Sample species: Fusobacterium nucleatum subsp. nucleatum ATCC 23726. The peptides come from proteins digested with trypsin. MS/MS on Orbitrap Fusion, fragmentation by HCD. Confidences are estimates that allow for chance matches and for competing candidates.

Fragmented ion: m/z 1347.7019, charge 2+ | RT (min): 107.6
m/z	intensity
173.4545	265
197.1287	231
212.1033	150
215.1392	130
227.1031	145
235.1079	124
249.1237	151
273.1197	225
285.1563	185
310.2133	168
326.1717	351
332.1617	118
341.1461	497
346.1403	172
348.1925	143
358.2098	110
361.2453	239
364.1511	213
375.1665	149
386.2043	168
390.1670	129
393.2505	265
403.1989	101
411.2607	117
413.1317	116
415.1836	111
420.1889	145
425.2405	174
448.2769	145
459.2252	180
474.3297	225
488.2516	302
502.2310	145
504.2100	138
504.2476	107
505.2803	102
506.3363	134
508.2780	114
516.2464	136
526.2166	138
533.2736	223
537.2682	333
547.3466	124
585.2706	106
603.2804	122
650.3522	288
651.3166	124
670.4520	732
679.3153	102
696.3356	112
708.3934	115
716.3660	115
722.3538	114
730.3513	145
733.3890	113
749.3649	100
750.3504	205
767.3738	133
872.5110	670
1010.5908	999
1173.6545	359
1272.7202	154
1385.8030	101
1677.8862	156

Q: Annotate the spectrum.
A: y3 +TIK at 361.25 | y4 +I at 474.33 | y6 +PV at 670.45 | y9 +PNE at 1010.59 | y10 +Y at 1173.65 | y11 +V at 1272.72 | y12 +I at 1385.80 | b2 +FT at 249.12 | b4 +GN at 420.19 | b5 +L at 533.27 | b6 +Y at 696.34 | b7 +A at 767.37 | b5-NH3 at 516.25 | b6-NH3 at 679.32 | b7-H2O at 749.36 | b7-NH3 at 750.35 | a5 at 505.28 | internal TGN at 273.12 | internal GNL at 285.16 | internal PVI at 310.21 | internal EPV at 326.17 | internal PNE at 341.15 | internal LYA at 348.19 | internal YPN at 375.17 | internal TGNL at 386.20 | internal PVIT at 411.26 | internal DGEI at 415.18 | internal YPNE at 504.21 | internal PNEPV at 537.27 | internal PNEPVI at 650.35

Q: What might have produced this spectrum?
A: FTGNLYAIQDGEIVYPNEPVITIK, probability 99%

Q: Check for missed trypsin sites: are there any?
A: Zero.